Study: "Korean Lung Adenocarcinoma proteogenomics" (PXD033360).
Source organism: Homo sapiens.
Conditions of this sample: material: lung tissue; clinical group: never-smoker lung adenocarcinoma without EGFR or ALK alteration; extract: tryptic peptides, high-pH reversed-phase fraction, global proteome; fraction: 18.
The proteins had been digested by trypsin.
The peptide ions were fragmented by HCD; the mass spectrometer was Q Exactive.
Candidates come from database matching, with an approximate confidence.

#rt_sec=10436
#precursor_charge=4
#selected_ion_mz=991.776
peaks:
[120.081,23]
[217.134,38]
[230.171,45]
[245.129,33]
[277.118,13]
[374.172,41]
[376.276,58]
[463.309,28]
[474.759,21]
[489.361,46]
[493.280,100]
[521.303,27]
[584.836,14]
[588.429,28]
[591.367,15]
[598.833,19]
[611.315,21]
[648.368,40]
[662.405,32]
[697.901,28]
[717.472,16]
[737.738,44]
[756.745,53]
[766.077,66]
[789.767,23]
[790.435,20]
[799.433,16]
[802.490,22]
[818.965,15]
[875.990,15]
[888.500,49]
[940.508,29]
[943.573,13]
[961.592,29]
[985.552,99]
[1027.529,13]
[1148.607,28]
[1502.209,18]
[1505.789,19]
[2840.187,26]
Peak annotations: 376.276 (y1 +K[TMT6plex]); 463.309 (y2 +S); 591.367 (y3 +Q); 662.405 (y4 +A); 888.500 (y6 +PE); 985.552 (y7 +P); 493.280 (y7++); 1505.789 (y11); 598.833 (b9++); 648.368 (b10++ +V); 697.901 (b11++ +V); 818.965 (b13++ +LE); 875.990 (b14++ +N); 940.508 (b15++ +E); 217.134 (internal-PF-CO); 245.129 (internal-PF); 277.118 (internal-FE); 374.172 (internal-PFE); 120.081 (imm F); 230.171 (intact tag)
Call: [TMT6plex]-SAIRDNNPVVVLENELM[Oxidation]YGVPFEFPPEAQSK[TMT6plex]
Match probability: 0.90
Next best: -
Mods: a TMT 6/10/11-plex tag on the N-terminus, oxidation on M17 and a TMT 6/10/11-plex tag on K31
Theoretical neutral mass: 3963.0494 Da
Matched intensity: 58%
Backbone bonds with an ion: 13 of 30
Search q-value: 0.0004
Source protein: Pyruvate dehydrogenase E1 component subunit beta, mitochondrial (PDHB, P11177)
Residues: 189-219
Neutral mass: 3963.075 Da